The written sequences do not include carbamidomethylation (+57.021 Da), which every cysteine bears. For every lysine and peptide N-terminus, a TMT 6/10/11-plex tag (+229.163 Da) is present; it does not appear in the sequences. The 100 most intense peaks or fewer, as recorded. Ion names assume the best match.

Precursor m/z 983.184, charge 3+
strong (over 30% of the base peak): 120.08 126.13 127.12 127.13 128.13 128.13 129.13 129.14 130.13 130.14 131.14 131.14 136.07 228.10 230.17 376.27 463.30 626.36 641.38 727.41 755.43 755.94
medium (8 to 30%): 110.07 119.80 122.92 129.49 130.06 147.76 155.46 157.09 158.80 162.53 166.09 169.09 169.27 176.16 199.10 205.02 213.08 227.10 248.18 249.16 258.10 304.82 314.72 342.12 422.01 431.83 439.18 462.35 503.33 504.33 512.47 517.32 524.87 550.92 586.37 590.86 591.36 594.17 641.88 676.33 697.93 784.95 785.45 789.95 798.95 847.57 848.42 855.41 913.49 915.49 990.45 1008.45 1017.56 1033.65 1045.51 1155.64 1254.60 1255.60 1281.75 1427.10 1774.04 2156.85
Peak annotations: y1 at 376.27; y2 at 463.30; y3 at 626.36; y4 at 727.41; y5 at 913.49; y8 at 1254.60; y9^2+ at 676.33; b3 at 847.57; b4 at 1033.65; b4^2+ at 517.32; b5^2+ at 590.86; b6 at 1281.75; b6^2+ at 641.38; b7^2+ at 697.93; b8^2+ at 755.43; b9^2+ at 798.95; b9-18^2+ at 789.95; internal-PE-28 at 199.10; internal-PE at 227.10; internal-PED at 342.12; internal-PPED at 439.18; F immonium at 120.08; Y immonium at 136.07; intact tag at 230.17; reporter ion at 126.13; reporter ion at 127.12; reporter ion at 127.13; reporter ion at 128.13; reporter ion at 128.13; reporter ion at 129.13; reporter ion at 129.14; reporter ion at 130.13; reporter ion at 130.14; reporter ion at 131.14; reporter ion at 131.14; b5^2+ isotope at 591.36; b6^2+ isotope at 641.88; b8^2+ isotope at 755.94; y8 isotope at 1255.60
Sequences that fit:
- FKLWFTLDSPPEDWTYSK, probability 0.99
Modified residues: only the fixed ones
Calculated mass: 2946.5776 Da
Explained intensity: 71%
Cleavages seen: 13 of 17
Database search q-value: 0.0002
Protein match: NADH-cytochrome b5 reductase 1 (Cyb5r1, Q9DB73)
Location: 237-254
Species: Mus musculus
Order not shown by the fragments: F1-L3, P11-D13

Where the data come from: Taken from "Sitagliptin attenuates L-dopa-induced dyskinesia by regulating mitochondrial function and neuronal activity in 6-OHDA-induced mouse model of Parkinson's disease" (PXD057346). The sample is from Mus musculus. Experimental condition: run type: fraction series; material: striatum; mixed conditions: vehicle + L-dopa and sitagliptin + L-dopa; fraction: fraction 07. The peptides result from digestion with trypsin. Fragment spectra were generated by HCD and measured on Orbitrap Exploris 240.